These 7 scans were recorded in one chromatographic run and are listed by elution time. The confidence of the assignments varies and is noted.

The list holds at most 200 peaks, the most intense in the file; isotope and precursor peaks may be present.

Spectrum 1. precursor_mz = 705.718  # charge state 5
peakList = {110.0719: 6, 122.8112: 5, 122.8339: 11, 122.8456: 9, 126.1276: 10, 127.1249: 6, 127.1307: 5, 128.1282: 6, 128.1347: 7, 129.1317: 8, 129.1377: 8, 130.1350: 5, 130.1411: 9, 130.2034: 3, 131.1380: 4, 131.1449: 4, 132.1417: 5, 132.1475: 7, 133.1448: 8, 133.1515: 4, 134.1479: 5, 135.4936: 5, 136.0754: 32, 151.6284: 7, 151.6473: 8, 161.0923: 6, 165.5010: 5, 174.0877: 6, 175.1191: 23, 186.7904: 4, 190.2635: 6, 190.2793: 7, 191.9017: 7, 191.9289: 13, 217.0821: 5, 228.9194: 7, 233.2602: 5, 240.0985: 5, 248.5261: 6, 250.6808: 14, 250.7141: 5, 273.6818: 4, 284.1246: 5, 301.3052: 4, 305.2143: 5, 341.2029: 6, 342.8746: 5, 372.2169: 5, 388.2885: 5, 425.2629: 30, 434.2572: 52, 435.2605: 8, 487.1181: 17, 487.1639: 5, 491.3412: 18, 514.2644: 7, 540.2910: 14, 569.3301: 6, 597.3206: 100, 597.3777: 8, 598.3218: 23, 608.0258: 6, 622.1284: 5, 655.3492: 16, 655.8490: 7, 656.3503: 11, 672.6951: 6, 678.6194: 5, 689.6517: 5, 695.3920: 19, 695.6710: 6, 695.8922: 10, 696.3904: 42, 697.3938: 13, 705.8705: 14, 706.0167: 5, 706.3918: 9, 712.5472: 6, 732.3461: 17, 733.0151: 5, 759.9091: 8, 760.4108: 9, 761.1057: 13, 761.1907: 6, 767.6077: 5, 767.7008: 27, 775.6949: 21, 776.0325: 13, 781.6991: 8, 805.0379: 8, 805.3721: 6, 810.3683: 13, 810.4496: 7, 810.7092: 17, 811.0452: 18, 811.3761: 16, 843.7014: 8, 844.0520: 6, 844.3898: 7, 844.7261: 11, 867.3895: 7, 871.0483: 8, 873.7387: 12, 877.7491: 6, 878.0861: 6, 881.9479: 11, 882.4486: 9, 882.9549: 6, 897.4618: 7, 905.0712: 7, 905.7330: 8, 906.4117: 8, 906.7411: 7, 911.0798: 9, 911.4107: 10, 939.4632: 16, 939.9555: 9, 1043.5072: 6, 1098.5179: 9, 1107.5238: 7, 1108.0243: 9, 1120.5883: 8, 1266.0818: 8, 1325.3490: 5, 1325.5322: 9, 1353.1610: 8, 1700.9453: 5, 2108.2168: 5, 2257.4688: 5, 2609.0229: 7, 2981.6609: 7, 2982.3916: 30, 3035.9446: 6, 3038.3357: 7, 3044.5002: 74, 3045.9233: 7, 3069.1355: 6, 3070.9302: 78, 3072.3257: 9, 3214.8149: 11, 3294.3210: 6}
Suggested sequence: [TMTpro]-EYVNSTS[Phospho]EESHDEDEIRPVQQQDLHR
Assignment confidence: outside chance, 30%
Lower-ranked matches: [TMTpro]-EYVNSTSEES[Phospho]HDEDEIRPVQQQDLHR, outside chance, 30%; [TMTpro]-EYVNST[Phospho]SEESHDEDEIRPVQQQDLHR, outside chance, 25%; [TMTpro]-EYVNS[Phospho]TSEESHDEDEIRPVQQQDLHR, outside chance, 5%
Organism: Mus musculus
Assignments for the leading candidate: 110.0719 -> imm(H); 126.1276 -> reporter ion; 127.1249 -> reporter ion; 127.1307 -> reporter ion; 128.1282 -> reporter ion; 128.1347 -> reporter ion; 129.1317 -> reporter ion; 129.1377 -> reporter ion; 130.1350 -> reporter ion; 130.1411 -> reporter ion; 131.1380 -> reporter ion; 131.1449 -> reporter ion; 132.1417 -> reporter ion; 132.1475 -> reporter ion; 133.1448 -> reporter ion; 133.1515 -> reporter ion; 134.1479 -> reporter ion; 136.0754 -> imm(Y); 175.1191 -> y(1); 305.2143 -> whole tag; 425.2629 -> y(3); 434.2572 -> b(1); 435.2605 -> b(1) isotope; 514.2644 -> internal DEIR; 540.2910 -> y(4); 569.3301 -> a(2); 597.3206 -> b(2); 598.3218 -> b(2) isotope; 695.3920 -> y(11)^2+; 695.8922 -> y(11)^2+ isotope; 696.3904 -> b(3); 697.3938 -> b(3) isotope; 759.9091 -> y(12)^2+; 760.4108 -> y(12)^2+ isotope; 881.9479 -> y(14)^2+; 882.4486 -> y(14)^2+ isotope; 882.9549 -> y(14)^2+ 2nd isotope; 897.4618 -> b(5); 905.7330 -> y(22)^3+; 939.4632 -> y(15)^2+; 1107.5238 -> y(18)-NH3^2+; 1108.0243 -> y(18)-NH3^2+ isotope; 1120.5883 -> y(9)

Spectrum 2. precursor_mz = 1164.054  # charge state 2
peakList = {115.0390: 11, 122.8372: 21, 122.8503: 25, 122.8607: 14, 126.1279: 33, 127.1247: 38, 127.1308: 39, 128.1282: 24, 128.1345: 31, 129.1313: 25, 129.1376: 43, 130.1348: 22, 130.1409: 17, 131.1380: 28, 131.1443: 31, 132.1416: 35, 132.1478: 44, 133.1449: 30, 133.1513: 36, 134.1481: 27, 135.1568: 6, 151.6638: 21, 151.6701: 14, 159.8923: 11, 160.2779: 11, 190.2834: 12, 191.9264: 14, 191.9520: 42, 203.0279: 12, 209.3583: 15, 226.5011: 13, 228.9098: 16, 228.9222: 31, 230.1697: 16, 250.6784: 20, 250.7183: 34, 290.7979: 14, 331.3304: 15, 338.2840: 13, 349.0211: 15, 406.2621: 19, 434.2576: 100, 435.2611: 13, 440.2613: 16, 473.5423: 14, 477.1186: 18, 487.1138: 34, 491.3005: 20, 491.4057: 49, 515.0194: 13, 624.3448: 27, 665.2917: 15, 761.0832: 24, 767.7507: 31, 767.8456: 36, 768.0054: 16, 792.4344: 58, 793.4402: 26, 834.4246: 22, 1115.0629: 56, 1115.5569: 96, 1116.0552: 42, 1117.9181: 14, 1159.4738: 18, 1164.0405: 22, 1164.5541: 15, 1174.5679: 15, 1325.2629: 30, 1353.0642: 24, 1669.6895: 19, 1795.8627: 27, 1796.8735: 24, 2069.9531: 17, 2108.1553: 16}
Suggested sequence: [TMTpro]-EPSESPDQPPS[Phospho]PAPSPAPR
Assignment confidence: probable, 90%
Monoisotopic mass: 2326.0803 Da; Backbone bonds with an ion: 6 of 18; Organism: Mus musculus
Assignments: 126.1279 -> reporter ion; 127.1247 -> reporter ion; 127.1308 -> reporter ion; 128.1282 -> reporter ion; 128.1345 -> reporter ion; 129.1313 -> reporter ion; 129.1376 -> reporter ion; 130.1348 -> reporter ion; 130.1409 -> reporter ion; 131.1380 -> reporter ion; 131.1443 -> reporter ion; 132.1416 -> reporter ion; 132.1478 -> reporter ion; 133.1449 -> reporter ion; 133.1513 -> reporter ion; 134.1481 -> reporter ion; 135.1568 -> reporter ion; 406.2621 -> a(1); 434.2576 -> b(1); 435.2611 -> b(1) isotope; 440.2613 -> y(4); 624.3448 -> y(6); 792.4344 -> y(8); 793.4402 -> y(8) isotope; 834.4246 -> b(5); 1115.0629 -> precursor-H3PO4^2+; 1115.5569 -> precursor-H3PO4^2+ isotope; 1116.0552 -> precursor-H3PO4^2+ 2nd isotope; 1164.0405 -> precursor^2+; 1174.5679 -> b(8); 1795.8627 -> y(18)-H3PO4; 1796.8735 -> y(18)-H3PO4 isotope

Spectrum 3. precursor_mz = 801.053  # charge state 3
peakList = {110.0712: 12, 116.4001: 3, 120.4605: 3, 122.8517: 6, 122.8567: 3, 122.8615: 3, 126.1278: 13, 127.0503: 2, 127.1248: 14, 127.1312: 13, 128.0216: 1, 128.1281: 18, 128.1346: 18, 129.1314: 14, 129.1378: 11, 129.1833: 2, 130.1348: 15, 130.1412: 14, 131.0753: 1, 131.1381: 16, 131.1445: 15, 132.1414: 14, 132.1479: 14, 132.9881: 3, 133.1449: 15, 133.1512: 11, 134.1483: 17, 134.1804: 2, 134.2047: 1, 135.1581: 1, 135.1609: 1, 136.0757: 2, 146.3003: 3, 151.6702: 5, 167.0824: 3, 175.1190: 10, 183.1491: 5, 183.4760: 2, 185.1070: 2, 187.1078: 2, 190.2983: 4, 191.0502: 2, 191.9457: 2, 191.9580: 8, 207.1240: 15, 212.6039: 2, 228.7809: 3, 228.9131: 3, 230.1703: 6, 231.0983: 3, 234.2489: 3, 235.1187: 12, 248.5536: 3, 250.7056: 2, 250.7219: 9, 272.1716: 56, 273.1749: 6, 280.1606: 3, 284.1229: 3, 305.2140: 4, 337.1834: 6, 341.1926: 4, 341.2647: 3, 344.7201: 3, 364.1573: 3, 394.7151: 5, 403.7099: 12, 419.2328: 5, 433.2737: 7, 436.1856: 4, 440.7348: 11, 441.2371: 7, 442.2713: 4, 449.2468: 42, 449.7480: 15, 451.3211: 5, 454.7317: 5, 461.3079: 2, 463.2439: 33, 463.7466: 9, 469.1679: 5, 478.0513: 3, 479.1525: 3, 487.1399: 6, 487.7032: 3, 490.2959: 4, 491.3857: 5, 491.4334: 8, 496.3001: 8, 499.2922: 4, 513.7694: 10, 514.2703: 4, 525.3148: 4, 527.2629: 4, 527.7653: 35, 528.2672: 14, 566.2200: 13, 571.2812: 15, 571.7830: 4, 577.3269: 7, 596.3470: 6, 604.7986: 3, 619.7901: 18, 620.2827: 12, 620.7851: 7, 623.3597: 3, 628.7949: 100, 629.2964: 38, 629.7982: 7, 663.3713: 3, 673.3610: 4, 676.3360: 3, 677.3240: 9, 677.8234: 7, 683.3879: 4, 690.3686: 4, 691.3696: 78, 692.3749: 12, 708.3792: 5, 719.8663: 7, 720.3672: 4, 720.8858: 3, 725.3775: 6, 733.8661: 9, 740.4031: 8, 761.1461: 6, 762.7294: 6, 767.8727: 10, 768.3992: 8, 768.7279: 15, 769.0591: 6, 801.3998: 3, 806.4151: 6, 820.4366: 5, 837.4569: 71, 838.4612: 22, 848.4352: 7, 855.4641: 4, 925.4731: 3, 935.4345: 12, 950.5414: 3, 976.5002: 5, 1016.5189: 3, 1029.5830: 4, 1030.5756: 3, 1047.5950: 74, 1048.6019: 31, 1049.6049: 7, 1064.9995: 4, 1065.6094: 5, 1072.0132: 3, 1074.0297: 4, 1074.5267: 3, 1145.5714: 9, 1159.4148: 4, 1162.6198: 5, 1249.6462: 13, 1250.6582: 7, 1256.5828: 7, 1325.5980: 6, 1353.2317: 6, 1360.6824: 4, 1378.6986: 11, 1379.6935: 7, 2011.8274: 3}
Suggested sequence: [TMTpro]-QGSNPHESDPLPGSAALS[Phospho]PR
Assignment confidence: secure, 99%
Monoisotopic mass: 2400.1396 Da; Backbone bonds with an ion: 12 of 19; Organism: Mus musculus
Assignments: 110.0712 -> imm(H); 126.1278 -> reporter ion; 127.1248 -> reporter ion; 127.1312 -> reporter ion; 128.1281 -> reporter ion; 128.1346 -> reporter ion; 129.1314 -> reporter ion; 129.1378 -> reporter ion; 130.1348 -> reporter ion; 130.1412 -> reporter ion; 131.1381 -> reporter ion; 131.1445 -> reporter ion; 132.1414 -> reporter ion; 132.1479 -> reporter ion; 133.1449 -> reporter ion; 133.1512 -> reporter ion; 134.1483 -> reporter ion; 135.1581 -> reporter ion; 135.1609 -> reporter ion; 175.1190 -> y(1); 207.1240 -> internal PH-CO; 235.1187 -> internal PH; 272.1716 -> y(2); 273.1749 -> y(2) isotope; 305.2140 -> whole tag; 341.1926 -> y(3)-H3PO4; 419.2328 -> y(9)-H3PO4^2+; 433.2737 -> b(1); 454.7317 -> b(6)-NH3^2+; 463.2439 -> b(6)^2+; 463.7466 -> b(6)^2+ isotope; 469.1679 -> internal HESD; 490.2959 -> b(2); 525.3148 -> y(5)-H3PO4; 527.7653 -> b(7)^2+; 528.2672 -> b(7)^2+ isotope; 566.2200 -> internal PHESD; 571.2812 -> b(8)^2+; 571.7830 -> b(8)^2+ isotope; 577.3269 -> b(3); 596.3470 -> y(6)-H3PO4; 619.7901 -> b(9)-H2O^2+; 620.2827 -> b(9)-NH3^2+; 620.7851 -> b(9)-NH3^2+ isotope; 628.7949 -> b(9)^2+; 629.2964 -> b(9)^2+ isotope; 629.7982 -> b(9)^2+ 2nd isotope; 663.3713 -> a(4); 673.3610 -> b(4)-H2O; 677.3240 -> b(10)^2+; 677.8234 -> b(10)^2+ isotope; 683.3879 -> y(7)-H3PO4; 691.3696 -> b(4); 692.3749 -> b(4) isotope; 733.8661 -> b(11)^2+; 740.4031 -> y(8)-H3PO4; 768.3992 -> precursor-H3PO4^3+; 768.7279 -> precursor-H3PO4^3+ isotope; 769.0591 -> precursor-H3PO4^3+ 2nd isotope; 837.4569 -> y(9)-H3PO4; 838.4612 -> y(9)-H3PO4 isotope; 925.4731 -> b(6); 935.4345 -> y(9); 950.5414 -> y(10)-H3PO4; 1047.5950 -> y(11)-H3PO4; 1048.6019 -> y(11)-H3PO4 isotope; 1049.6049 -> y(11)-H3PO4 2nd isotope; 1145.5714 -> y(11); 1162.6198 -> y(12)-H3PO4; 1249.6462 -> y(13)-H3PO4; 1250.6582 -> y(13)-H3PO4 isotope; 1256.5828 -> b(9); 1378.6986 -> y(14)-H3PO4; 1379.6935 -> y(14)-H3PO4 isotope

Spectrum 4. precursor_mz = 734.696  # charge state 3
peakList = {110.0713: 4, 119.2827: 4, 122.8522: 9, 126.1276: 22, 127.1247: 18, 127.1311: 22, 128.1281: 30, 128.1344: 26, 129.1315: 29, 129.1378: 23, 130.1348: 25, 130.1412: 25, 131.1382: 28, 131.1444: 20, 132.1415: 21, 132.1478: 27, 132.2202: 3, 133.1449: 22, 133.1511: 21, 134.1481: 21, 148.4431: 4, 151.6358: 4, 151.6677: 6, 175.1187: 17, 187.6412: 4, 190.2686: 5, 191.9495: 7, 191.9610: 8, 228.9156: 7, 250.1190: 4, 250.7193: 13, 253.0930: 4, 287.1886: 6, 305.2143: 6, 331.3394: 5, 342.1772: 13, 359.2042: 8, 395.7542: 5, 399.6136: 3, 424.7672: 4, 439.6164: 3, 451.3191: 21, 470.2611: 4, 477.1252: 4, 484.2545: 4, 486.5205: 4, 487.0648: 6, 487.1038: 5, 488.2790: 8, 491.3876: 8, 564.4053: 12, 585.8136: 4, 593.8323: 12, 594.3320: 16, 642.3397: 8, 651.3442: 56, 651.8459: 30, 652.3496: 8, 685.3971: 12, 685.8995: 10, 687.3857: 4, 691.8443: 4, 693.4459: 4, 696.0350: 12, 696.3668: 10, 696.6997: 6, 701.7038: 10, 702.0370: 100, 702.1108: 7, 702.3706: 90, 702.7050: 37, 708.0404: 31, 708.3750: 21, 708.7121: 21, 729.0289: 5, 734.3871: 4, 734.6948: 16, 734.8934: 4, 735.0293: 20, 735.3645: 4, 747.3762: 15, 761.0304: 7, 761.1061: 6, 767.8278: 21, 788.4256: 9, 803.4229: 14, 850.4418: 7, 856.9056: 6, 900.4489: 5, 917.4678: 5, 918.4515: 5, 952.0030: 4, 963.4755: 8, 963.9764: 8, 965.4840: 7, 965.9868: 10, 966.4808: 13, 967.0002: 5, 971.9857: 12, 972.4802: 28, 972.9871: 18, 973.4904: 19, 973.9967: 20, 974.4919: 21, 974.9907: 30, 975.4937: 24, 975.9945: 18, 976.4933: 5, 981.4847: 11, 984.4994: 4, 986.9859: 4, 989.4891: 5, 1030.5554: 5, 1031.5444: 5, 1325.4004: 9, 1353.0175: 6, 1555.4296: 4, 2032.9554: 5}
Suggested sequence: [TMTpro]-NS[Phospho]LSDDRLETQSLPSR
Assignment confidence: favoured, 80%
Lower-ranked matches: [TMTpro]-NSLS[Phospho]DDRLETQSLPSR, outside chance, 20%
Organism: Mus musculus
Assignments for the leading candidate: 126.1276 -> reporter ion; 127.1247 -> reporter ion; 127.1311 -> reporter ion; 128.1281 -> reporter ion; 128.1344 -> reporter ion; 129.1315 -> reporter ion; 129.1378 -> reporter ion; 130.1348 -> reporter ion; 130.1412 -> reporter ion; 131.1382 -> reporter ion; 131.1444 -> reporter ion; 132.1415 -> reporter ion; 132.1478 -> reporter ion; 133.1449 -> reporter ion; 133.1511 -> reporter ion; 134.1481 -> reporter ion; 175.1187 -> y(1); 305.2143 -> whole tag; 342.1772 -> y(3)-NH3; 359.2042 -> y(3); 488.2790 -> b(2)-H3PO4; 593.8323 -> y(10)^2+; 594.3320 -> y(10)^2+ isotope; 642.3397 -> y(11)-H2O^2+; 651.3442 -> y(11)^2+; 651.8459 -> y(11)^2+ isotope; 652.3496 -> y(11)^2+ 2nd isotope; 687.3857 -> y(6); 702.0370 -> precursor-H3PO4^3+; 702.3706 -> precursor-H3PO4^3+ isotope; 702.7050 -> precursor-H3PO4^3+ 2nd isotope; 729.0289 -> precursor-NH3^3+; 734.6948 -> precursor^3+; 735.0293 -> precursor^3+ isotope; 735.3645 -> precursor^3+ 2nd isotope; 788.4256 -> y(7); 803.4229 -> b(5)-H3PO4; 900.4489 -> y(8)-NH3; 917.4678 -> y(8); 918.4515 -> b(6)-H3PO4; 1030.5554 -> y(9)

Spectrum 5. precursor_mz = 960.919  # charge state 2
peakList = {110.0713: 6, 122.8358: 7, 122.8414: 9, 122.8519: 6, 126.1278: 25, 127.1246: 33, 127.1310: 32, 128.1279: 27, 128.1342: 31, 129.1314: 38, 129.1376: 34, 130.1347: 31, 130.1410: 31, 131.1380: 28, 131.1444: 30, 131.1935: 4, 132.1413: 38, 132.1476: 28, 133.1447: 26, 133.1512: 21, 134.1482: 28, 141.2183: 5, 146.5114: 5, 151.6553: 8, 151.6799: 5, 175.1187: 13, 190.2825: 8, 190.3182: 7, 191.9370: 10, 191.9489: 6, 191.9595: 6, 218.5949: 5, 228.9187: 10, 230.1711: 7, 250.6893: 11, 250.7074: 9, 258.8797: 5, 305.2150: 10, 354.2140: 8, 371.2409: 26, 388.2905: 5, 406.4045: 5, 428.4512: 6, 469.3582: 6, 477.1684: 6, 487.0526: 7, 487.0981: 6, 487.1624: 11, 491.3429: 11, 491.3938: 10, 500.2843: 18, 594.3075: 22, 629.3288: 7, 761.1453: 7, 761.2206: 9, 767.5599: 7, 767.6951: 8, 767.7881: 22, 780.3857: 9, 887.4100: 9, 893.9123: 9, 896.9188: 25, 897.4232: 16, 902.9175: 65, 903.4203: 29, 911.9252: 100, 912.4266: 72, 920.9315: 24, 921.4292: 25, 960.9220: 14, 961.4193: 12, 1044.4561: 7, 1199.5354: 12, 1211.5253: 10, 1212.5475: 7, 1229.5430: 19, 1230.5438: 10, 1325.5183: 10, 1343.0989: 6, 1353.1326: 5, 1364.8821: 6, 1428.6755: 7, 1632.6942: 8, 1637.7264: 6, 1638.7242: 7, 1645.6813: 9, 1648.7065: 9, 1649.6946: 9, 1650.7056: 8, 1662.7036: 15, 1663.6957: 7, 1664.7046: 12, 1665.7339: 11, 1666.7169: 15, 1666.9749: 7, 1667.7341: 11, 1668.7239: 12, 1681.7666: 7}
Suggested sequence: [TMTpro]-SSDWSS[Phospho]EEEEPVR
Assignment confidence: uncertain, 60%
Lower-ranked matches: [TMTpro]-SSDWS[Phospho]SEEEEPVR, outside chance, 35%
Organism: Mus musculus
Assignments for the leading candidate: 126.1278 -> reporter ion; 127.1246 -> reporter ion; 127.1310 -> reporter ion; 128.1279 -> reporter ion; 128.1342 -> reporter ion; 129.1314 -> reporter ion; 129.1376 -> reporter ion; 130.1347 -> reporter ion; 130.1410 -> reporter ion; 131.1380 -> reporter ion; 131.1444 -> reporter ion; 132.1413 -> reporter ion; 132.1476 -> reporter ion; 133.1447 -> reporter ion; 133.1512 -> reporter ion; 134.1482 -> reporter ion; 175.1187 -> y(1); 305.2150 -> whole tag; 354.2140 -> y(3)-NH3; 371.2409 -> y(3); 500.2843 -> y(4); 594.3075 -> b(3); 629.3288 -> y(5); 780.3857 -> b(4); 887.4100 -> y(7); 911.9252 -> precursor-H3PO4^2+; 912.4266 -> precursor-H3PO4^2+ isotope; 1229.5430 -> y(10)-H3PO4; 1230.5438 -> y(10)-H3PO4 isotope

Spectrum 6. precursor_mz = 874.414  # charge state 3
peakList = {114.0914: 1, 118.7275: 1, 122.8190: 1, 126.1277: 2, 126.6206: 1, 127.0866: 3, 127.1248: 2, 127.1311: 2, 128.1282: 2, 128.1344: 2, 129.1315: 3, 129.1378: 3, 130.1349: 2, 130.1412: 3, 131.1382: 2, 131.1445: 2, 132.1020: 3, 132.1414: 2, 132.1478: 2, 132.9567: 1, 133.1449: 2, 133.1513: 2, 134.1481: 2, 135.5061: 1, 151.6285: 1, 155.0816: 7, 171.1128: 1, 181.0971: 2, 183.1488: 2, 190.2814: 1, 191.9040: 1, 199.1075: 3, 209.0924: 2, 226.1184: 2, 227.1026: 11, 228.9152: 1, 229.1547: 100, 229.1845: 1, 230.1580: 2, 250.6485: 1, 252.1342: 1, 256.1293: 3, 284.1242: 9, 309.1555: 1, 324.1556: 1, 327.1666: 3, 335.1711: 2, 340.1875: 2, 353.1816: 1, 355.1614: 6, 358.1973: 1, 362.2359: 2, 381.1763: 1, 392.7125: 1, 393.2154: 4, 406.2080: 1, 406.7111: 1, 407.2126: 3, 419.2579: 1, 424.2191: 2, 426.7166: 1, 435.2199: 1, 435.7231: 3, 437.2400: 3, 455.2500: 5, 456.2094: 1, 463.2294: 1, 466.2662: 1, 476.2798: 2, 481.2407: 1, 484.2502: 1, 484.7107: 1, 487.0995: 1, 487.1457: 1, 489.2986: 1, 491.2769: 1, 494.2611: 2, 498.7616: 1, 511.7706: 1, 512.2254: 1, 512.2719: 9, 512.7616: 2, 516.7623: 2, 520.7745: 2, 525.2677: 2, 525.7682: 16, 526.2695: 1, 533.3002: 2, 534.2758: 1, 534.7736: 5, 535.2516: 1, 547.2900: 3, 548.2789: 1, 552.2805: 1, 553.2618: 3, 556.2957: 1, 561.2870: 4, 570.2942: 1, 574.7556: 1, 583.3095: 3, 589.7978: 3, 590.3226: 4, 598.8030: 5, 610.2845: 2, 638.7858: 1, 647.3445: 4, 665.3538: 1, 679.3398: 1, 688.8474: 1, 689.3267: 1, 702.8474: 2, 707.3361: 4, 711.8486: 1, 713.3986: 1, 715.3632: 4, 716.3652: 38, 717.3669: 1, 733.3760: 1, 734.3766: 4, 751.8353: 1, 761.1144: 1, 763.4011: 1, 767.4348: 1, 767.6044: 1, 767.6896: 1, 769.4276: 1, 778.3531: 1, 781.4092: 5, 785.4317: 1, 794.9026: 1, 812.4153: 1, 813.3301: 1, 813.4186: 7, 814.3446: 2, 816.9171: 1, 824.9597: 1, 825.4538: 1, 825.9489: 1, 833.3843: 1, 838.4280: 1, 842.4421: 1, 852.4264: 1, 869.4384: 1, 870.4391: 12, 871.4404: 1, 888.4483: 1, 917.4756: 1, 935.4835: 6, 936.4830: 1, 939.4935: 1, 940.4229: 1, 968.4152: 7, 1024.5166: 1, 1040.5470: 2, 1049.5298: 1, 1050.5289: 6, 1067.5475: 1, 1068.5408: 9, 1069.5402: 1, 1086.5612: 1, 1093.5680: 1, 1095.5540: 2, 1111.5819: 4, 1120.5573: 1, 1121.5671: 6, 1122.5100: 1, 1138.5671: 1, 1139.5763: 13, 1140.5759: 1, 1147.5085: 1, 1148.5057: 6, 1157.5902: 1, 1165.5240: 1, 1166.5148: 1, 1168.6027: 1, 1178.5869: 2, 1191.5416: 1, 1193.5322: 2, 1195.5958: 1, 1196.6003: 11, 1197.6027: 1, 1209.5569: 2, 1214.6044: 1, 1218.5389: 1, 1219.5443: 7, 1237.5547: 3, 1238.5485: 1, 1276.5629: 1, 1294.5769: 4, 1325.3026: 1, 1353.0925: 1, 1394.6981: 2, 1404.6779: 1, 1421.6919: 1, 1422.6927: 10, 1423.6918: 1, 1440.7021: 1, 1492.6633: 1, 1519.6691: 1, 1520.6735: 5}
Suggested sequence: [TMTpro]-DFY[Phospho]QATVSETATNLT[Phospho]QVLR
Assignment confidence: outside chance, 30%
Lower-ranked matches: [TMTpro]-QRDLYRPLSSDDLDS[Phospho]VGDSV, outside chance, 10%; [TMTpro]-DFY[Phospho]QATVSETAT[Phospho]NLTQVLR, outside chance, 10%; [TMTpro]-DFYQAT[Phospho]VSETATNLT[Phospho]QVLR, outside chance, 5%; another sequence or form, uncertain, 45%
Assignments for the leading candidate: 126.1277 -> reporter ion; 127.1248 -> reporter ion; 127.1311 -> reporter ion; 128.1282 -> reporter ion; 128.1344 -> reporter ion; 129.1315 -> reporter ion; 129.1378 -> reporter ion; 130.1349 -> reporter ion; 130.1412 -> reporter ion; 131.1382 -> reporter ion; 131.1445 -> reporter ion; 132.1414 -> reporter ion; 132.1478 -> reporter ion; 133.1449 -> reporter ion; 133.1513 -> reporter ion; 134.1481 -> reporter ion; 512.7616 -> y(8)^2+; 548.2789 -> y(9)^2+; 589.7978 -> y(10)-H2O^2+; 598.8030 -> y(10)^2+; 1024.5166 -> y(8); 1095.5540 -> y(9); 1178.5869 -> y(10)-H2O; 1191.5416 -> b(7)-H2O; 1196.6003 -> y(10); 1197.6027 -> y(10) isotope; 1209.5569 -> b(7)

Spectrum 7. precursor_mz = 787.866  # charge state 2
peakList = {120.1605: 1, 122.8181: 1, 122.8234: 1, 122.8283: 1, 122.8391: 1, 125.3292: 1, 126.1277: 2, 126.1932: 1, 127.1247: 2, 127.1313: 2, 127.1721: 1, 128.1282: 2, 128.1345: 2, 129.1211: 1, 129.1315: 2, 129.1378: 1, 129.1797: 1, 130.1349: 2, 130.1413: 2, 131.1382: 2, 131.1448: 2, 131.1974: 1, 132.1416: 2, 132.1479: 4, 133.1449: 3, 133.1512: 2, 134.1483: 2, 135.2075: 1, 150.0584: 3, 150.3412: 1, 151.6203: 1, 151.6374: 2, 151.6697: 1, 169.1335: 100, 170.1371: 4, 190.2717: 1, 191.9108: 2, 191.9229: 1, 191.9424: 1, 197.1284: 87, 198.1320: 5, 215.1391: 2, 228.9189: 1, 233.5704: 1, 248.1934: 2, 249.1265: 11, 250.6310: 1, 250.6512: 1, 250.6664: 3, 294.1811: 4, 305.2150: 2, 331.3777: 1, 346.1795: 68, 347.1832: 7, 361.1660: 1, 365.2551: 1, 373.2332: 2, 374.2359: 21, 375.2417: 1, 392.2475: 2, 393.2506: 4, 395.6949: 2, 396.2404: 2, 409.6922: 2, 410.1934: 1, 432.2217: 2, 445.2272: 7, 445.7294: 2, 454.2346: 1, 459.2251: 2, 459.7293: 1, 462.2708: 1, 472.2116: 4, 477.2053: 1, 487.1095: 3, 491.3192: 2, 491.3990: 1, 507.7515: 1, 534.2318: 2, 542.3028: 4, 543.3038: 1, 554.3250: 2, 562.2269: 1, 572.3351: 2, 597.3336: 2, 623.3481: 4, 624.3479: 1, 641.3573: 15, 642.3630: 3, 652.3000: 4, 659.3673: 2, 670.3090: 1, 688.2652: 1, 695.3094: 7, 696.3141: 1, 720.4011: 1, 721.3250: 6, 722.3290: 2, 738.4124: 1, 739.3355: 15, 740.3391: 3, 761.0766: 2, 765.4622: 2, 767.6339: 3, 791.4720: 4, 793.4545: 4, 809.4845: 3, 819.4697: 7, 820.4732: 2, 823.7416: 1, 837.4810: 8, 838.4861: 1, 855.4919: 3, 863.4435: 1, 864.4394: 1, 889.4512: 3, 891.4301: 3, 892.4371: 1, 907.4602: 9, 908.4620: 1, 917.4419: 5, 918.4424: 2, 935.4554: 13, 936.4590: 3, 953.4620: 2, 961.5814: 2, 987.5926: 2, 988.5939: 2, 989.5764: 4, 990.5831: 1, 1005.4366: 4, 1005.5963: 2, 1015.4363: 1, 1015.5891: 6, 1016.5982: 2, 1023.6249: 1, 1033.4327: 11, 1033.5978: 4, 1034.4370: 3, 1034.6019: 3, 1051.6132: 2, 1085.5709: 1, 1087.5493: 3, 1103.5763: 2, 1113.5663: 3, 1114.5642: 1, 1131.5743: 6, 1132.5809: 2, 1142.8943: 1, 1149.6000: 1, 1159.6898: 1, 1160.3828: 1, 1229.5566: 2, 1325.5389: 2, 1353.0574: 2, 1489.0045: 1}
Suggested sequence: [TMTpro]-S[Phospho]PTS[Phospho]PVPVPVM
Assignment confidence: secure, 98%
Monoisotopic mass: 1573.7189 Da; Backbone bonds with an ion: 7 of 10; Organism: Mus musculus
Assignments: 126.1277 -> reporter ion; 127.1247 -> reporter ion; 127.1313 -> reporter ion; 128.1282 -> reporter ion; 128.1345 -> reporter ion; 129.1315 -> reporter ion; 129.1378 -> reporter ion; 130.1349 -> reporter ion; 130.1413 -> reporter ion; 131.1382 -> reporter ion; 131.1448 -> reporter ion; 132.1416 -> reporter ion; 132.1479 -> reporter ion; 133.1449 -> reporter ion; 133.1512 -> reporter ion; 134.1483 -> reporter ion; 150.0584 -> y(1); 249.1265 -> y(2); 294.1811 -> internal PVP; 305.2150 -> whole tag; 346.1795 -> y(3); 347.1832 -> y(3) isotope; 393.2506 -> internal PVPV; 472.2116 -> b(1); 542.3028 -> y(5); 543.3038 -> y(5) isotope; 562.2269 -> internal PTS[Phospho]PV; 572.3351 -> b(3)-H3PO4; 652.3000 -> b(3)-H2O; 670.3090 -> b(3); 738.4124 -> y(7); 739.3355 -> b(4)-H3PO4; 740.3391 -> b(4)-H3PO4 isotope; 935.4554 -> b(6)-H3PO4; 936.4590 -> b(6)-H3PO4 isotope; 1005.4366 -> a(6); 1015.4363 -> b(6)-H2O; 1033.4327 -> b(6); 1034.4370 -> b(6) isotope; 1131.5743 -> b(8)-H3PO4; 1132.5809 -> b(8)-H3PO4 isotope; 1229.5566 -> b(8)

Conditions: The sample was sourced from Mus musculus. Cleavage enzyme: trypsin. Fragment spectra were generated by HCD and measured on Orbitrap Fusion.